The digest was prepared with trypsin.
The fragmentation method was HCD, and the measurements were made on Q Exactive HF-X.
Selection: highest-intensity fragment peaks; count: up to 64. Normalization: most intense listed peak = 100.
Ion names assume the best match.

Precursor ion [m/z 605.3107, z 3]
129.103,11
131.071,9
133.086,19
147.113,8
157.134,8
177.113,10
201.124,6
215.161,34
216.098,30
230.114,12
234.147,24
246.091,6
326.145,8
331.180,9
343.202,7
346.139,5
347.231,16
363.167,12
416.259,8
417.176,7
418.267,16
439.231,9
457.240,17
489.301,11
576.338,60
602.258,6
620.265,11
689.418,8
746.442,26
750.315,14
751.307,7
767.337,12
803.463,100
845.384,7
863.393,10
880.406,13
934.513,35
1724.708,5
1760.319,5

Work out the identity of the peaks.
y1: 147.113
y2: 234.147
y3: 347.231
y4: 418.267
y5: 489.301
y6: 576.338
y7: 689.418
y8: 746.442
y9: 803.463
y10: 934.513
b2: 216.098
b3: 363.167
b6: 620.265
b7: 767.337
b8: 880.406
y1-18: 129.103
y4-17^2: 201.124
b3-17: 346.139
b4-17: 417.176
b6-18: 602.258
b7-17: 750.315
b8-17: 863.393
int SAA: 230.114
int MGG: 246.091

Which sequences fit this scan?
TNFAADFLMGGISAAISK
Probability correct: 99%

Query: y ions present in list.
y1, y2, y3, y4, y5, y6, y7, y8, y9 and y10.

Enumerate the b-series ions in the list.
b2, b3, b6, b7 and b8.

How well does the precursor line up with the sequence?
Error in ppm: +1.2 (calculated m/z 605.3100).